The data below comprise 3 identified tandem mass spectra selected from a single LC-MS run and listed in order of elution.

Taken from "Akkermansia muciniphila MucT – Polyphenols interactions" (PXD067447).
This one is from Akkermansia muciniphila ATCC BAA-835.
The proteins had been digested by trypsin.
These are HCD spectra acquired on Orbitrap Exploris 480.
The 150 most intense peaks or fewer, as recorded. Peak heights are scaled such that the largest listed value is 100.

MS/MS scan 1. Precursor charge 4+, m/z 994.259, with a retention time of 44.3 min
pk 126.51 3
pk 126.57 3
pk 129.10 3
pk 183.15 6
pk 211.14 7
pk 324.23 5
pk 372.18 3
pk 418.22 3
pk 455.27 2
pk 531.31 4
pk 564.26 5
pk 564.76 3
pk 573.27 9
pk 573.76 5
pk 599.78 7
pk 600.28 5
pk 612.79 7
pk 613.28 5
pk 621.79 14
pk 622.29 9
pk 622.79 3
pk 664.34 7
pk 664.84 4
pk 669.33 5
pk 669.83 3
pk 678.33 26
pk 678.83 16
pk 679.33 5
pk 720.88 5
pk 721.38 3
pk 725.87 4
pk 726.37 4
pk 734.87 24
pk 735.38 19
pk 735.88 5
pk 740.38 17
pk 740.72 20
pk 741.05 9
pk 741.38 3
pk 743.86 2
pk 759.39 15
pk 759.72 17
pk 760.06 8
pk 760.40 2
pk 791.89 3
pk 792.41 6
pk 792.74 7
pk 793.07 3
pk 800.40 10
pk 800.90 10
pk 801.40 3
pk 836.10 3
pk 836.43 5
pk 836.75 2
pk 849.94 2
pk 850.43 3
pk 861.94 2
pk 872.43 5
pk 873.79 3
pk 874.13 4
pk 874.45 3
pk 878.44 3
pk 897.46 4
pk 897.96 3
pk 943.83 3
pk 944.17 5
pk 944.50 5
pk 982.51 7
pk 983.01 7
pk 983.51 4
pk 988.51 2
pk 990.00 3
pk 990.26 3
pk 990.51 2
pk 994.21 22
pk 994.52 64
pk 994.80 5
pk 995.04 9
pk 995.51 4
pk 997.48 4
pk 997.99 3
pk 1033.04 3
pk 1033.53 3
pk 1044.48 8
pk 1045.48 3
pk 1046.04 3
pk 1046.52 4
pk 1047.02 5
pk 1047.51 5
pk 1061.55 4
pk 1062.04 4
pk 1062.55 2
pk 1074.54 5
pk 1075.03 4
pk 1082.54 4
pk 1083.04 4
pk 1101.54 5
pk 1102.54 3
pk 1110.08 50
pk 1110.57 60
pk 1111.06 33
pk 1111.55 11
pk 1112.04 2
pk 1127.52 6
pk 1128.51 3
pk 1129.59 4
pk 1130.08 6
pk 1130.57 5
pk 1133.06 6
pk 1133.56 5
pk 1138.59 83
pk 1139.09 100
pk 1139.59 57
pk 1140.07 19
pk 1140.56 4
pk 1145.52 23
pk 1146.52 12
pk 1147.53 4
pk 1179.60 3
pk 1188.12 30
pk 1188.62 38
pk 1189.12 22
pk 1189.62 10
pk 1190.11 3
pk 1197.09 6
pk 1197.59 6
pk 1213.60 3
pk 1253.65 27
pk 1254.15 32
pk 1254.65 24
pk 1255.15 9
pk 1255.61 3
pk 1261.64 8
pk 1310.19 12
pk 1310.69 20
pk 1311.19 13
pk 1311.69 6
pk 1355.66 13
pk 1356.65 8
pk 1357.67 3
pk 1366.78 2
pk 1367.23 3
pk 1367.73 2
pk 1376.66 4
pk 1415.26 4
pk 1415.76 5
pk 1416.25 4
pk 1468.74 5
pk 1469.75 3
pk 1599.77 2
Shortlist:
1. NFRLPEDGDTPIIMVGPGTGIAPFRAFWEERAASGAK [90%]
Molecular formula: C179H273N49O52S; Explained intensity: 79%; Observed mass: 3973.007 Da
Interpreted peaks: 129.10 is y1-H2O, 183.15 is internal LP-CO, 211.14 is internal LP, 324.23 is internal PII, 418.22 is b3, 455.27 is internal PIIM, 531.31 is b4, 564.26 is b10-H2O(2+), 564.76 is b10-H2O(2+) M+1, 573.27 is b10(2+), 573.76 is b10(2+) M+1, 612.79 is b11-H2O(2+), 613.28 is b11-H2O(2+) M+1, 621.79 is b11(2+), 622.29 is b11(2+) M+1, 622.79 is b11(2+) M+2, 669.33 is b12-H2O(2+), 669.83 is b12-H2O(2+) M+1, 678.33 is b12(2+), 678.83 is b12(2+) M+1, 679.33 is b12(2+) M+2, 725.87 is b13-H2O(2+), 726.37 is b13-H2O(2+) M+1, 734.87 is b13(2+), 735.38 is b13(2+) M+1, 735.88 is b13(2+) M+2, 740.38 is y21(3+), 740.72 is y21(3+) M+1, 741.05 is y21(3+) M+2, 741.38 is y21(3+) M+3, 759.39 is y22(3+), 759.72 is y22(3+) M+1, 760.06 is y22(3+) M+2, 760.40 is y22(3+) M+3, 791.89 is b14-NH3(2+), 792.41 is y23(3+), 792.74 is y23(3+) M+1, 800.40 is b14(2+), 800.90 is b14(2+) M+1, 801.40 is b14(2+) M+2, 836.10 is y24(3+), 849.94 is b15(2+), 861.94 is y15(2+), 872.43 is b7, 873.79 is y25(3+), 874.13 is y25(3+) M+1, 878.44 is b16(2+), 897.46 is y16(2+), 897.96 is y16(2+) M+1, 943.83 is y27(3+), 944.17 is y27(3+) M+1, 944.50 is y27(3+) M+2, 982.51 is y18(2+), 983.01 is y18(2+) M+1, 990.00 is p-NH3(4+), 990.26 is p-NH3(4+) M+1, 990.51 is p-NH3(4+) M+2, 997.48 is b19-NH3(2+), 997.99 is b19-NH3(2+) M+1, 1033.04 is y19(2+), 1044.48 is b9, 1045.48 is b9 M+1, 1061.55 is y20(2+), 1062.04 is y20(2+) M+1, 1082.54 is b21-NH3(2+), 1083.04 is b21-NH3(2+) M+1, 1110.08 is y21(2+), 1110.57 is y21(2+) M+1, 1111.06 is y21(2+) M+2, 1127.52 is b10-H2O, 1129.59 is y22-H2O(2+), 1130.08 is y22-NH3(2+), 1130.57 is y22-NH3(2+) M+1, 1138.59 is y22(2+), 1139.09 is y22(2+) M+1, 1139.59 is y22(2+) M+2, 1145.52 is b10, 1146.52 is b10 M+1, 1147.53 is b10 M+2, 1179.60 is y23-NH3(2+), 1188.12 is y23(2+), 1188.62 is y23(2+) M+1, 1189.12 is y23(2+) M+2, 1189.62 is y23(2+) M+3, 1253.65 is y24(2+), 1254.15 is y24(2+) M+1, 1254.65 is y24(2+) M+2, 1255.15 is y24(2+) M+3, 1310.19 is y25(2+), 1310.69 is y25(2+) M+1, 1311.19 is y25(2+) M+2, 1311.69 is y25(2+) M+3, 1355.66 is b12, 1415.26 is y27(2+), 1415.76 is y27(2+) M+1, 1416.25 is y27(2+) M+2, 1468.74 is b13, 1469.75 is b13 M+1, 1599.77 is b14

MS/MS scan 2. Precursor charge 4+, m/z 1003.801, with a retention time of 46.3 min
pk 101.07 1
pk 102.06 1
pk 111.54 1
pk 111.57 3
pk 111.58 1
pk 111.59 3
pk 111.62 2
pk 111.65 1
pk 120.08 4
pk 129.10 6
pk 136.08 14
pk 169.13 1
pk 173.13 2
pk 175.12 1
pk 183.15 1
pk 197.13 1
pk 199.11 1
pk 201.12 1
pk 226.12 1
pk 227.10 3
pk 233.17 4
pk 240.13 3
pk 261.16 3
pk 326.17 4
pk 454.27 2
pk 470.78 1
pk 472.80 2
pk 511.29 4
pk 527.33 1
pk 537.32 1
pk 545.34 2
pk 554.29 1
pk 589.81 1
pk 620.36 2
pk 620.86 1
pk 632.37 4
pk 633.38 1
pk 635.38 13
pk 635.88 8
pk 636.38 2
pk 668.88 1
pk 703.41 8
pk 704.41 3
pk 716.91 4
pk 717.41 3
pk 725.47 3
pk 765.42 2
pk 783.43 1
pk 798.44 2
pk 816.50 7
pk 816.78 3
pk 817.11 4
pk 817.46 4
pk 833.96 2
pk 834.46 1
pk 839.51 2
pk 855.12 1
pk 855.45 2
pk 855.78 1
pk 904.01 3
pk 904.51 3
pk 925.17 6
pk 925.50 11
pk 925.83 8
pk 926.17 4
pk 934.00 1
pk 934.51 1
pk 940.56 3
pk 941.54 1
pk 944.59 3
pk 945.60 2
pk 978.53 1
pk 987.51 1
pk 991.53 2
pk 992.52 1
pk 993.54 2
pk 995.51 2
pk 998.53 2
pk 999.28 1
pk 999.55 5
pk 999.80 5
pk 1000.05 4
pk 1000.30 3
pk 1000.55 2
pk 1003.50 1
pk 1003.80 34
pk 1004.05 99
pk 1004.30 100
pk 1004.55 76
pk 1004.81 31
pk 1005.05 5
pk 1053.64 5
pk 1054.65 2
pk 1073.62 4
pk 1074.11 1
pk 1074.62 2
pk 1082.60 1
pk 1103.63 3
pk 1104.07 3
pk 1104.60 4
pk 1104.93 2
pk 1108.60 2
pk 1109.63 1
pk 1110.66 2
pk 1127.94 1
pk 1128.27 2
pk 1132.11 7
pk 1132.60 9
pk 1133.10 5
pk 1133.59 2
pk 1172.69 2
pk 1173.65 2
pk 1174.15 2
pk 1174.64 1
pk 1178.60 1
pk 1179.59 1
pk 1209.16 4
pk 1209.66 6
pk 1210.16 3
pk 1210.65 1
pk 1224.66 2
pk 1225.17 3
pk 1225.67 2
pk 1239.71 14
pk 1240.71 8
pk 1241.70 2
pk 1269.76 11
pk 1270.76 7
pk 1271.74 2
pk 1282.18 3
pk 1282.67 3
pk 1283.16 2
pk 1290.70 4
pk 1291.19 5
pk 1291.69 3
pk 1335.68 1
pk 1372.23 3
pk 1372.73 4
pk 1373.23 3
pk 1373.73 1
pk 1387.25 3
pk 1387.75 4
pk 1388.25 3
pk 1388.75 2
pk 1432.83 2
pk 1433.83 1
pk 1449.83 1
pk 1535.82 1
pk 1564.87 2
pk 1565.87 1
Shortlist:
1. SLLGRVVNTLGEPIDGKGPIEAEAYYPVEKIASGIISR [99%]
Molecular formula: C180H295N47O56; Explained intensity: 80%; Observed mass: 4011.175 Da
Interpreted peaks: 102.06 is imm(E), 136.08 is imm(Y), 169.13 is internal PV-CO, 173.13 is a2, 175.12 is y1, 197.13 is internal PV, 199.11 is internal EP-CO, 201.12 is b2, 227.10 is internal EP, 326.17 is internal PID, 454.27 is internal PVEK, 470.78 is b9(2+), 472.80 is y9(2+), 511.29 is internal PIDGK, 527.33 is b5, 537.32 is y10(2+), 545.34 is y5, 620.36 is b12(2+), 620.86 is b12(2+) M+1, 632.37 is y6, 633.38 is y6 M+1, 635.38 is y12(2+), 635.88 is y12(2+) M+1, 636.38 is y12(2+) M+2, 668.88 is b13(2+), 703.41 is y7, 704.41 is y7 M+1, 716.91 is y13(2+), 717.41 is y13(2+) M+1, 725.47 is b7, 798.44 is y14(2+), 816.50 is y8, 816.78 is y23(3+), 817.11 is y23(3+) M+1, 833.96 is y15(2+), 834.46 is y15(2+) M+1, 839.51 is b8, 855.12 is y24(3+), 855.45 is y24(3+) M+1, 855.78 is y24(3+) M+2, 904.01 is b18(2+), 904.51 is b18(2+) M+1, 925.17 is y26(3+), 925.50 is y35(4+), 934.00 is y17(2+), 934.51 is y17(2+) M+1, 940.56 is b9, 944.59 is y9, 998.53 is y18(2+), 999.55 is p-NH3(4+), 999.80 is p-NH3(4+) M+1, 1000.05 is p-NH3(4+) M+2, 1000.30 is p-NH3(4+) M+3, 1003.80 is p(4+), 1004.05 is p(4+) M+1, 1004.30 is p(4+) M+2, 1004.55 is p(4+) M+3, 1053.64 is b10, 1054.65 is b10 M+1, 1110.66 is b11, 1132.11 is y21(2+), 1132.60 is y21(2+) M+1, 1133.10 is y21(2+) M+2, 1172.69 is y11, 1173.65 is b23(2+), 1174.15 is b23(2+) M+1, 1209.16 is b24(2+), 1209.66 is b24(2+) M+1, 1210.16 is b24(2+) M+2, 1210.65 is b24(2+) M+3, 1224.66 is y23(2+), 1225.17 is y23(2+) M+1, 1225.67 is y23(2+) M+2, 1239.71 is b12, 1240.71 is b12 M+1, 1269.76 is y12, 1270.76 is y12 M+1, 1282.18 is y24(2+), 1282.67 is y24(2+) M+1, 1283.16 is y24(2+) M+2, 1290.70 is b25(2+), 1372.23 is b26(2+), 1372.73 is b26(2+) M+1, 1373.23 is b26(2+) M+2, 1373.73 is b26(2+) M+3, 1387.25 is y26(2+), 1387.75 is y26(2+) M+1, 1388.25 is y26(2+) M+2, 1388.75 is y26(2+) M+3, 1432.83 is y13, 1433.83 is y13 M+1, 1564.87 is b15, 1565.87 is b15 M+1

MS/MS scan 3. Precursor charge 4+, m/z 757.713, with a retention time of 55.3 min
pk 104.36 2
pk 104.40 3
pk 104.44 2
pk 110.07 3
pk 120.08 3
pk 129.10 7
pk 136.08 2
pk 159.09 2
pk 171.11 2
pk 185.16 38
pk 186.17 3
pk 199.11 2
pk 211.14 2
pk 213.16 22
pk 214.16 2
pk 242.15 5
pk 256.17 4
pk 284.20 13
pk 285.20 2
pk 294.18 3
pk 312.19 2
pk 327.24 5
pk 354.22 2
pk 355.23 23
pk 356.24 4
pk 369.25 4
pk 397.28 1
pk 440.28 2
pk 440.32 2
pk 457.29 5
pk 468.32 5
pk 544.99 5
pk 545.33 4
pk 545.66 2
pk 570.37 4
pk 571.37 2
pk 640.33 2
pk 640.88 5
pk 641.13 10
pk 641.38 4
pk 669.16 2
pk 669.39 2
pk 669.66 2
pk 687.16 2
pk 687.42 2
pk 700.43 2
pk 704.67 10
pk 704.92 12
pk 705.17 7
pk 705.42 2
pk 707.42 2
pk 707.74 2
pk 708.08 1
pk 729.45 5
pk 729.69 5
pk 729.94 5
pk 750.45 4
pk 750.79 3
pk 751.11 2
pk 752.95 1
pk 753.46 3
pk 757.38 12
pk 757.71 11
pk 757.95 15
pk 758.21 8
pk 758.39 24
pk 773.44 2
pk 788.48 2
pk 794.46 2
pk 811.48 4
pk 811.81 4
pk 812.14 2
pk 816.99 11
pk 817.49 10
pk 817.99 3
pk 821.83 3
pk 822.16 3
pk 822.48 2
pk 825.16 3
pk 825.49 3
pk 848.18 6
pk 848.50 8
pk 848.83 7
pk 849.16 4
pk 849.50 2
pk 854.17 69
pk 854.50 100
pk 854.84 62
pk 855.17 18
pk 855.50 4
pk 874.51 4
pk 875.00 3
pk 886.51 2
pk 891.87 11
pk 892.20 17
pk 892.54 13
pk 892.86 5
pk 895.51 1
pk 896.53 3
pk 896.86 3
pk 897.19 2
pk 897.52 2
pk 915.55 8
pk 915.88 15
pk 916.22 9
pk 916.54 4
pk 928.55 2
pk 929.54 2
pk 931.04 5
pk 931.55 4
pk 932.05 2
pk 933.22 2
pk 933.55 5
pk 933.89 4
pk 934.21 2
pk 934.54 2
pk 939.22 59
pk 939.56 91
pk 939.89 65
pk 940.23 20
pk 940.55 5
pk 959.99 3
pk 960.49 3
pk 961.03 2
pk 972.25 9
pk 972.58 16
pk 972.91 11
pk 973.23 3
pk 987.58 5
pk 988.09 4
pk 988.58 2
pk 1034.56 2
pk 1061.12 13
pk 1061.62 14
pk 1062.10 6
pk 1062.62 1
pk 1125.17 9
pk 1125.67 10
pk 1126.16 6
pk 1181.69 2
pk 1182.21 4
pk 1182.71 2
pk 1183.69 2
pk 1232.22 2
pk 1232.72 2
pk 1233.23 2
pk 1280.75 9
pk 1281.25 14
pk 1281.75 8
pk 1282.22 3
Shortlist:
1. IVAALPTIKFLLDQGARLVLTSHLGRPK [99%]
Molecular formula: C140H239N39O35; Explained intensity: 79%; Observed mass: 3026.823 Da
Interpreted peaks: 110.07 is imm(H), 120.08 is imm(F), 129.10 is y1-H2O, 171.11 is internal VA, 185.16 is a2, 186.17 is a2 M+1, 199.11 is internal PT, 211.14 is internal LP, 213.16 is b2, 214.16 is b2 M+1, 242.15 is internal VAA, 256.17 is internal AAL, 284.20 is b3, 285.20 is b3 M+1, 294.18 is internal LPT-H2O, 312.19 is internal LPT, 327.24 is a4, 354.22 is y6(2+), 355.23 is b4, 356.24 is b4 M+1, 457.29 is y4, 468.32 is b5, 544.99 is y15(3+), 545.33 is y15(3+) M+1, 545.66 is y15(3+) M+2, 570.37 is y5, 700.43 is internal PTIKFL, 704.67 is y26(4+), 704.92 is y26(4+) M+1, 705.17 is y26(4+) M+2, 705.42 is y26(4+) M+3, 707.42 is y6, 707.74 is y19(3+), 708.08 is y19(3+) M+1, 750.45 is y20(3+), 750.79 is y20(3+) M+1, 752.95 is y14(2+), 753.46 is p-NH3(4+), 757.71 is p(4+), 794.46 is y7, 816.99 is y15(2+), 817.49 is y15(2+) M+1, 817.99 is y15(2+) M+2, 821.83 is y22(3+), 822.16 is y22(3+) M+1, 854.17 is y23(3+), 854.50 is y23(3+) M+1, 854.84 is y23(3+) M+2, 855.17 is y23(3+) M+3, 874.51 is y16(2+), 891.87 is y24(3+), 892.20 is y24(3+) M+1, 892.54 is y24(3+) M+2, 892.86 is y24(3+) M+3, 895.51 is y8, 915.55 is y25(3+), 915.88 is y25(3+) M+1, 916.22 is y25(3+) M+2, 931.04 is y17(2+), 931.55 is y17(2+) M+1, 932.05 is y17(2+) M+2, 939.22 is y26(3+), 939.56 is y26(3+) M+1, 939.89 is y26(3+) M+2, 940.23 is y26(3+) M+3, 972.25 is y27(3+), 972.58 is y27(3+) M+1, 972.91 is y27(3+) M+2, 987.58 is y18(2+), 988.09 is y18(2+) M+1, 1061.12 is y19(2+), 1061.62 is y19(2+) M+1, 1125.17 is y20(2+), 1125.67 is y20(2+) M+1, 1126.16 is y20(2+) M+2, 1181.69 is y21(2+), 1232.22 is y22(2+), 1232.72 is y22(2+) M+1, 1233.23 is y22(2+) M+2, 1280.75 is y23(2+), 1281.25 is y23(2+) M+1, 1281.75 is y23(2+) M+2